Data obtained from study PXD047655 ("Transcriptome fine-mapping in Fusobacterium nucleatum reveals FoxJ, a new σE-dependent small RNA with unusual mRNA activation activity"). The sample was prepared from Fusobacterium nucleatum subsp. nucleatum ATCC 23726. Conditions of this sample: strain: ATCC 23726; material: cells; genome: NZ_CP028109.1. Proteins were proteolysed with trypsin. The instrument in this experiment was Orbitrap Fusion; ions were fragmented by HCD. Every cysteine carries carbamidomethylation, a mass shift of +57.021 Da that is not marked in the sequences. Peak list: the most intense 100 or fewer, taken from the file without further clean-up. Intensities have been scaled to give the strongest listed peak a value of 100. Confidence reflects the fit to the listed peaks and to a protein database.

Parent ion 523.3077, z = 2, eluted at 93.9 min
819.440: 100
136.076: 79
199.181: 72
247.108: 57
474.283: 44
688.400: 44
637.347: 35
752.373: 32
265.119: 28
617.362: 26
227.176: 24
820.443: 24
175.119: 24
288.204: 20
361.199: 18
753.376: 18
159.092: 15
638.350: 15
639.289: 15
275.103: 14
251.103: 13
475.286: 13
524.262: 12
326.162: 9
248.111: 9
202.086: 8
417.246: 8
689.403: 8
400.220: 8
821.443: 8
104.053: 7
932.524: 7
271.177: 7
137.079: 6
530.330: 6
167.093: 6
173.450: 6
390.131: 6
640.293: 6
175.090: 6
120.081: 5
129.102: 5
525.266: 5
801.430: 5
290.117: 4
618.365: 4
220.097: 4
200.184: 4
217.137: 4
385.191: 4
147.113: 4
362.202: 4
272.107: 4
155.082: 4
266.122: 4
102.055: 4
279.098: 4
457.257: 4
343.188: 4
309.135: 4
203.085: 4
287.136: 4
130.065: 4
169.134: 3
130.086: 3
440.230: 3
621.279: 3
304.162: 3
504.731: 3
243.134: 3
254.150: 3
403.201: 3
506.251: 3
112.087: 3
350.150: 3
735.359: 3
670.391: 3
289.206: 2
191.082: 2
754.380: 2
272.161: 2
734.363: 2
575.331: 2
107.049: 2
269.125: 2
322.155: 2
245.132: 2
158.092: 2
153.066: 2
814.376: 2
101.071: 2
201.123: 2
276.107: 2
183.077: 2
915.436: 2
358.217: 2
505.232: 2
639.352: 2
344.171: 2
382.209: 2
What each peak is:
819.440 → y7
199.181 → a2
688.400 → y6
617.362 → y5
227.176 → b2
820.443 → y7 iso1
175.119 → y1
417.246 → y3
689.403 → y6 iso1
400.220 → y3-NH3
821.443 → y7 iso2
104.053 → Imm-M
932.524 → y8
530.330 → y4
801.430 → y7-H2O
290.117 → internal MAS
618.365 → y5 iso1
200.184 → a2 iso1
272.107 → internal MAS-H2O
102.055 → Imm-E
287.136 → y2-NH3
304.162 → y2
254.150 → internal ASI-H2O
403.201 → internal IMAS
112.087 → Imm-R-NH3
670.391 → y6-H2O
272.161 → internal ASI
158.092 → y1-NH3
358.217 → b3
Peptide candidates:
1) LIMASILER | 99%
Modified residues: none
Matched intensity: 40%
Bonds covered: 8 of 8
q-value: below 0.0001
Protein: Endolytic murein transglycosylase (mltG, D5RDE2)
Neutral mass: 1044.601 Da
Residues whose order the peaks leave open: none